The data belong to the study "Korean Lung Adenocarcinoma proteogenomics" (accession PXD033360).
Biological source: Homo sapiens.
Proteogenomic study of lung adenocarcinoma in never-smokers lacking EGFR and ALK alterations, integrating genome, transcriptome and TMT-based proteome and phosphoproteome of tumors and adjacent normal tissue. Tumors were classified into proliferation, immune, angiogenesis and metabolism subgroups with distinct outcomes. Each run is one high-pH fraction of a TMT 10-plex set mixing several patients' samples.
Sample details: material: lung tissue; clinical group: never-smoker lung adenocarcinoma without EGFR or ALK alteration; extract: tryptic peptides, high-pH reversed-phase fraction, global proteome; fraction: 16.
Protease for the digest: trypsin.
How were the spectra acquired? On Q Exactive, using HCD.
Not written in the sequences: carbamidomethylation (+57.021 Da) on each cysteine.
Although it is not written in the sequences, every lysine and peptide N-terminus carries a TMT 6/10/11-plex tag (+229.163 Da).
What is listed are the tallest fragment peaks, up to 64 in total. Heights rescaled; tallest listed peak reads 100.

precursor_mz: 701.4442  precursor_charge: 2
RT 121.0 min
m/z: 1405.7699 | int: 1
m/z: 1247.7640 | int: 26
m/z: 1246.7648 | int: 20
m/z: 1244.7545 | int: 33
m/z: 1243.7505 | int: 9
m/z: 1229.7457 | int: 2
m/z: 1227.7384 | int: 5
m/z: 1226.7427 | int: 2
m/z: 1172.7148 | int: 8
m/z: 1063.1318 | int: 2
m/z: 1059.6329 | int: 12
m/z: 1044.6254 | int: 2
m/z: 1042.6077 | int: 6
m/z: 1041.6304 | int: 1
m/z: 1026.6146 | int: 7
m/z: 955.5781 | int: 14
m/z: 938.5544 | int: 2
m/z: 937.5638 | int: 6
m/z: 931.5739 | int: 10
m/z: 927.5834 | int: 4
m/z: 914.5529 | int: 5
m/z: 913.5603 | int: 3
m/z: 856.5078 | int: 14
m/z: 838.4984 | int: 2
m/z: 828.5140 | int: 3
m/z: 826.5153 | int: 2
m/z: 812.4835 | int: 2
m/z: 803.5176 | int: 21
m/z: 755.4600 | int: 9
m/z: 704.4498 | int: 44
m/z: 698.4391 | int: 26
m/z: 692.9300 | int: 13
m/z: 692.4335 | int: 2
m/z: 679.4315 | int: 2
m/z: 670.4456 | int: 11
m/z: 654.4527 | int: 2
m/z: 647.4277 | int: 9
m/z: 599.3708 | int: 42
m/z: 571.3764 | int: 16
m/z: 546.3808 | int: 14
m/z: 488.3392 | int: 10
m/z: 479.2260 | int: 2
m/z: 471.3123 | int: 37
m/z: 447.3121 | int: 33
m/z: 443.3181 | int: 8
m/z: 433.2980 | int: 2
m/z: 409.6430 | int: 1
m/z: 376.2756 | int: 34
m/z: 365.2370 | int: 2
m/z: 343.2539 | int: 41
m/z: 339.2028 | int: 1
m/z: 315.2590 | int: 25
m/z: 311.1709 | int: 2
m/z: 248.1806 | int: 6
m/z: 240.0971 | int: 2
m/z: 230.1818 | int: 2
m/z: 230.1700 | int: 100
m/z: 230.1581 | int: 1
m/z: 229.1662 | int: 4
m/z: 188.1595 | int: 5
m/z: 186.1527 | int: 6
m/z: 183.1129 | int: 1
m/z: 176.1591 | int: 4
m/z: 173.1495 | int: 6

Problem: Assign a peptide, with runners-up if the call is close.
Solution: LQQVGTVAK
Est. probability: 99%
Other possibilities: none close

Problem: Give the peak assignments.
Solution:
* 376.2756 = y1+
* 447.3121 = y2+
* 546.3808 = y3+
* 647.4277 = y4+
* 704.4498 = y5+
* 803.5176 = y6+
* 931.5739 = y7+
* 1059.6329 = y8+
* 343.2539 = b1+
* 471.3123 = b2+
* 599.3708 = b3+
* 698.4391 = b4+
* 755.4600 = b5+
* 856.5078 = b6+
* 955.5781 = b7+
* 1026.6146 = b8+
* 913.5603 = y7-H2O+
* 914.5529 = y7-NH3+
* 1041.6304 = y8-H2O+
* 1042.6077 = y8-NH3+
* 838.4984 = b6-H2O+
* 937.5638 = b7-H2O+
* 938.5544 = b7-NH3+
* 315.2590 = a1+
* 443.3181 = a2+
* 571.3764 = a3+
* 670.4456 = a4+
* 828.5140 = a6+
* 927.5834 = a7+
* 692.4335 = precursor-H2O++
* 692.9300 = precursor-NH3++
* 230.1700 = tag ion

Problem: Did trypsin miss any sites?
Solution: The peptide contains none.

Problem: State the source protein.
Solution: Mitochondrial amidoxime reducing component 2 (MTARC2, Q969Z3), residues 51 to 59.

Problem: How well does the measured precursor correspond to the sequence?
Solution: The calculated m/z is 701.4451, so the error is -1.3 ppm.